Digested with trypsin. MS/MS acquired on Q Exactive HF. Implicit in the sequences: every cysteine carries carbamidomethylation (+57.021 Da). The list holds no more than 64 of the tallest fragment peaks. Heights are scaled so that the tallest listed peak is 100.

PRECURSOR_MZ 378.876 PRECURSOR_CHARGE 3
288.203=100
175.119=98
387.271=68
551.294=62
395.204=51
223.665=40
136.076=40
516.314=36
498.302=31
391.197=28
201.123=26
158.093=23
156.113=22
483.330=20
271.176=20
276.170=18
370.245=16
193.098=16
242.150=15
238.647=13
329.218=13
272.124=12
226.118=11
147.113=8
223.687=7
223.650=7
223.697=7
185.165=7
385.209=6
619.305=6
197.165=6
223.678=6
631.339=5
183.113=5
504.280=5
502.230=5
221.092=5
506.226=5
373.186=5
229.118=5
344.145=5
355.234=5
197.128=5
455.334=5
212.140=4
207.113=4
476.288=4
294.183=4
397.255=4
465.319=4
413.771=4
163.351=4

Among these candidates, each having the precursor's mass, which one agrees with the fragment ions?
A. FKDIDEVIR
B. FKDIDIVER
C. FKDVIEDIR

Answer: A

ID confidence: very high
Fragment ions:
y1-NH3+	158.093
y1+	175.119
DI-CO internal	201.123
DI internal	229.118
y2-NH3+	271.176
b2+	276.170
y2+	288.203
DID internal	344.145
y3-NH3+	370.245
b3-H2O+	373.186
y3+	387.271
b3+	391.197
a4+	476.288
y4-H2O+	498.302
b4+	504.280
y4+	516.314
b5+	619.305
y5+	631.339